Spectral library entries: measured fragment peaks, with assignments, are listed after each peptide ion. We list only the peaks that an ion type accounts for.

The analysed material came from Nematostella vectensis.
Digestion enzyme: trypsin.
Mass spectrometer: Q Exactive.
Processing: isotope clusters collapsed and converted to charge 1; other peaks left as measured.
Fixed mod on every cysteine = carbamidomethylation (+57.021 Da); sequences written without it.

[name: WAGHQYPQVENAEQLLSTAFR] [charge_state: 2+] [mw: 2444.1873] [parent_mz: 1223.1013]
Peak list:
266.125;2 [int. HQ]  323.146;3 [int. GHQ]  393.225;1 [y3]  394.184;1 [int. AGHQ]  424.209;4 [a4]  452.204;7 [b4]  486.210;1 [int. GHQY]  494.275;2 [y4]  563.235;2 [b5-NH3]  580.262;12 [b5]
581.311;5 [y5]  694.390;3 [y6]  715.330;6 [a6]  725.312;2 [b6-H2O]  726.300;3 [b6-NH3]  743.325;29 [b6]  807.471;2 [y7]  935.531;3 [y8]  968.440;2 [b8]  1064.573;2 [y9]
1067.505;3 [b9]  1130.065;1 [y20++]  1135.604;3 [y10]  1196.549;3 [b10]  1214.592;10 [parent-NH3++]  1249.656;5 [y11]  1310.595;1 [b11]  1378.692;8 [y12]  1477.761;4 [y13]  1510.675;1 [b13]
1684.854;3 [y15-H2O]  1702.872;61 [y15]  1847.913;1 [y16-H2O]  1864.886;1 [b16]  1865.936;22 [y16]  1975.999;2 [y17-H2O]  1976.974;3 [y17-NH3]  1994.005;4 [y17]  2131.056;6 [y18]  2171.060;2 [y19-NH3]
2188.075;9 [y19]  2445.195;100 [parent]
END
Estimated confidence: 99%

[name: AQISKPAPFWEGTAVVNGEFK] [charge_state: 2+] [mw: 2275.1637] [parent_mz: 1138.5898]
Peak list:
183.077;9 [b2-NH3]  198.124;1 [int. SK-H2O]  200.103;55 [b2]  201.123;5 [int. IS]  216.134;17 [int. SK]  245.128;1 [int. PF]  294.181;9 [y2]  313.187;18 [b3]  329.184;1 [int. QIS]  329.218;9 [int. ISK]
382.210;4 [b4-H2O]  383.192;3 [b4-NH3]  384.225;1 [int. SKPA]  400.221;11 [b4]  480.245;6 [y4]  528.312;3 [b5]  560.251;3 [int. PFWE]  594.287;9 [y5]  607.356;1 [b6-H2O]  678.394;2 [b7-H2O]
693.355;11 [y6]  696.403;6 [b7]  728.344;3 [int. PAPFWE]  792.425;6 [y7]  863.459;3 [y8]  874.936;3 [y16++]  938.983;5 [y17++]  1021.530;13 [y10]  1039.041;1 [y19++]  1130.084;3 [parent-NH3++]
1150.577;5 [y11]  1255.645;1 [b11]  1336.648;7 [y12]  1580.775;30 [y14]  1583.817;6 [b15]  1651.798;1 [y15]  1682.895;1 [b16]  1748.861;79 [y16]  1963.993;8 [y18]  2276.158;100 [parent]
END
Estimated confidence: 99%

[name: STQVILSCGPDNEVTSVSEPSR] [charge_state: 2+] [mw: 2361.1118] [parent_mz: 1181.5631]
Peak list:
171.076;4 [b2-H2O]  175.119;6 [y1]  200.139;5 [int. QV-CO]  213.160;4 [int. VI]  228.134;5 [int. QV]  230.113;5 [int. TQ]  299.135;17 [b3-H2O]  317.145;26 [b3]  329.181;4 [int. TQV]  341.220;2 [int. QVI]
359.203;59 [y3]  388.219;9 [a4]  398.202;5 [b4-H2O]  416.213;59 [b4]  488.247;10 [y4]  501.303;6 [a5]  511.287;6 [b5-H2O]  529.298;31 [b5]  575.278;41 [y5]  624.369;3 [b6-H2O]
642.380;10 [b6]  674.350;8 [y6]  711.402;2 [b7-H2O]  729.417;2 [b7]  761.377;15 [y7]  862.423;27 [y8]  961.494;11 [y9]  1090.544;5 [y10]  1204.574;18 [y11]  1416.657;31 [y13]
1473.681;68 [y14]  1616.693;7 [y15-NH3]  1633.717;19 [y15]  1634.707;22 [y15 M+1]  1702.728;2 [y16-H2O]  1720.743;100 [y16]  1833.825;67 [y17]  1946.896;9 [y18]  1947.914;14 [y18 M+1]
END
Estimated confidence: 99%